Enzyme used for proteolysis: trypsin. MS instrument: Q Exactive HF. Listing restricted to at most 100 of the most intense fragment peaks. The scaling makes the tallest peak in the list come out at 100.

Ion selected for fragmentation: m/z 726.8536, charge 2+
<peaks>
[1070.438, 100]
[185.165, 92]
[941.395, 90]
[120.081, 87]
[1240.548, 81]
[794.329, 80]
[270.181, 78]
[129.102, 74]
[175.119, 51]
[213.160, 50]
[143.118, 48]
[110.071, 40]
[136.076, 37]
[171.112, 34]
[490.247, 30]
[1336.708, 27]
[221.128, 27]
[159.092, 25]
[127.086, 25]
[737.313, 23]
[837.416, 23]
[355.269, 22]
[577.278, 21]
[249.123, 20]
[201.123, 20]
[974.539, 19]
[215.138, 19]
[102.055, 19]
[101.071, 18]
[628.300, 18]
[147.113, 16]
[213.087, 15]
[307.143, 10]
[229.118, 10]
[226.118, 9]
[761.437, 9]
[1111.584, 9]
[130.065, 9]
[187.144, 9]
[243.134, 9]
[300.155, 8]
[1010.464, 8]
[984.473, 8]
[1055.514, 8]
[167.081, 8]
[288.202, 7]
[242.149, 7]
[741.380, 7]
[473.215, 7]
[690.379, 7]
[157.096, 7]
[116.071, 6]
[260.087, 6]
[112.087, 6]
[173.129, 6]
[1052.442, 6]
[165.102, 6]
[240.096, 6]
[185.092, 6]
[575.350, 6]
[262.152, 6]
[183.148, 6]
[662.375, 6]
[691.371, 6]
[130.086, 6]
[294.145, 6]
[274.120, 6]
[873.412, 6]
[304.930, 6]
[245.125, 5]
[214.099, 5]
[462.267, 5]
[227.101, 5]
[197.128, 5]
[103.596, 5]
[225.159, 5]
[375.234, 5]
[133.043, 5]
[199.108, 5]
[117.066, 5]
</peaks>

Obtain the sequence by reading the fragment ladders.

Neutral precursor mass: 1451.693 Da, from m/z 726.8536 at charge 2+.

y-ion ladder, read starting at the C-terminus, from H2O plus a proton (19.018):
y1 175.119: +156.101 = R
y2 262.152: +87.033 = S
y4 490.247: +228.095 = tentatively D + L/I, or E + V, or M + P, or N + N, order unknown
y5 577.278: +87.031 = S
y6 737.313: +160.035 = C(+57.02)
y7 794.329: +57.016 = G
y8 941.395: +147.066 = F
y9 1070.438: +129.043 = E
y11 1240.548: +170.110 = tentatively A + V, or G + L/I, order unknown
Subtract the last y ion from the whole peptide (MH+): 212.15 = tentatively L/I + V, order unknown

Reading from the N-terminal end, the b series starts at a proton (1.007):
b2 213.160: +212.153 = tentatively L/I + V, order unknown
b3 270.181: +57.021 = G

The complement of y 1070.438 lies 113.09 from b 270.181: L/I

Putting the steps together: <212.153>GLEFGC[Carbamidomethyl]S<228.095>SR. This is not a full sequence. I and L are not distinguished.

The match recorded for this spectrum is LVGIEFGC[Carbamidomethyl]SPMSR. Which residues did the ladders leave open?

LV accounts for the 212.153 gap (calc. 212.152).
PM accounts for the 228.095 gap (calc. 228.093).
The whole peptide comes to 1451.690 Da, against 1451.693 measured.

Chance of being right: 99%
Annotation: imm. E at 102.055; imm. R-NH3 at 112.087; imm. F at 120.081; int VG-CO at 129.102; imm. C(cam) at 133.043; int GI-CO at 143.118; int VG at 157.096; int SP-H2O at 167.081; int GI at 171.112; y1 at 175.119; int SP at 185.092; a2 at 185.165; b2 at 213.160; int IE-CO at 215.138; int IE at 243.134; y2-NH3 at 245.125; y2 at 262.152; b3 at 270.181; int GIE at 300.155; y4-NH3 at 473.215; y4 at 490.247; y5 at 577.278; y6 at 737.313; y7 at 794.329; y8 at 941.395; y9-H2O at 1052.442; y9 at 1070.438; y11 at 1240.548